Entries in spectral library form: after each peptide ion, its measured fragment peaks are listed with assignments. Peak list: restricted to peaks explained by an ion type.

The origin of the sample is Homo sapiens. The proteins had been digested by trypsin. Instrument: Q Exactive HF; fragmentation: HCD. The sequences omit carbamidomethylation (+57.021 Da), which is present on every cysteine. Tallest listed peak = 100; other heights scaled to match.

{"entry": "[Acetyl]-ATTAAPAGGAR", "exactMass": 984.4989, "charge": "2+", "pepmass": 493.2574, "ms2": [[70.066, 15, "P immonium"], [74.061, 23, "T immonium"], [101.071, 14, "int AG-28"], [112.087, 6, "R-17 immonium"], [129.066, 6, "int AG"], [173.092, 6, "int TA"], [175.120, 14, "y1"], [197.092, 15, "b2-18"], [215.102, 7, "b2"], [264.648, 16, "y6(2+)"], [298.140, 48, "b3-18"], [316.151, 10, "b3"], [369.177, 44, "b4-18"], [387.189, 13, "b4"], [431.235, 6, "y5"], [511.261, 6, "y6-17"], [528.289, 100, "y6"], [599.326, 60, "y7"], [670.364, 36, "y8"], [771.412, 10, "y9"]]}
Assignment confidence: 99%

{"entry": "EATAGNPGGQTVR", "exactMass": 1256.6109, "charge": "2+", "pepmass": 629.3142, "ms2": [[101.071, 5, "Q immonium"], [102.055, 7, "a1"], [173.092, 26, "a2"], [175.119, 18, "y1"], [183.077, 7, "b2-18"], [201.087, 17, "b2"], [243.109, 4, "int AGN"], [284.125, 14, "b3-18"], [302.134, 6, "b3"], [344.157, 5, "int TAGN"], [355.160, 12, "b4-18"], [357.699, 18, "y7(2+)"], [375.236, 4, "y3"], [412.183, 6, "b5-18"], [617.336, 9, "y6"], [714.390, 100, "y7"], [828.433, 13, "y8"], [885.453, 28, "y9"], [956.500, 13, "y10"]]}
Assignment confidence: 99%

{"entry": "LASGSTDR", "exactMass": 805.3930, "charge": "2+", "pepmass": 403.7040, "ms2": [[60.045, 8, "S immonium"], [74.061, 7, "T immonium"], [86.097, 100, "L/I immonium"], [88.040, 9, "D immonium"], [112.087, 10, "R-17 immonium"], [157.134, 45, "a2"], [158.093, 18, "y1-17"], [175.119, 66, "y1"], [185.129, 47, "b2"], [290.146, 12, "y2"], [302.638, 6, "y6-18(2+)"], [478.225, 9, "y4"], [535.247, 8, "y5"], [622.280, 44, "y6"], [693.315, 14, "y7"]]}
Assignment confidence: 99%

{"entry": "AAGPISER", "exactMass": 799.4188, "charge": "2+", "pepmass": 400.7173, "ms2": [[60.045, 6, "S immonium"], [70.066, 37, "P immonium"], [84.045, 15, "E-18 immonium"], [86.097, 100, "L/I immonium"], [102.055, 13, "E immonium"], [112.087, 5, "R-17 immonium"], [115.087, 11, "a2"], [143.082, 7, "b2"], [158.092, 21, "y1-17"], [175.119, 51, "y1"], [301.169, 8, "y5(2+)"], [304.160, 4, "y2"], [391.194, 9, "y3"], [504.281, 5, "y4"], [658.354, 5, "y6"]]}
Assignment confidence: 99%

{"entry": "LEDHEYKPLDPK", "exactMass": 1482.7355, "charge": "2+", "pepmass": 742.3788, "ms2": [[110.072, 9, "H immonium"], [129.102, 29, "y1-18"], [130.087, 5, "y1-17"], [136.076, 8, "Y immonium"], [147.113, 15, "y1"], [183.149, 5, "int PL-28"], [211.144, 3, "int PL"], [215.139, 4, "a2"], [226.155, 16, "y2-18"], [244.166, 100, "y2"], [326.171, 4, "int PLD"], [382.134, 4, "int EDH"], [467.225, 5, "a4"], [495.216, 5, "b4"], [563.797, 5, "y9(2+)"], [569.322, 8, "y5"], [596.267, 3, "a5"], [620.794, 3, "b10(2+)"], [621.319, 7, "y10(2+)"], [624.261, 16, "b5"], [733.370, 4, "precursor-18(2+)"], [759.328, 3, "a6"], [787.314, 11, "b6"], [860.491, 4, "y7"], [915.415, 8, "b7"], [989.538, 3, "y8"], [1222.577, 3, "b10-18"], [1240.584, 24, "b10"]]}
Assignment confidence: 99%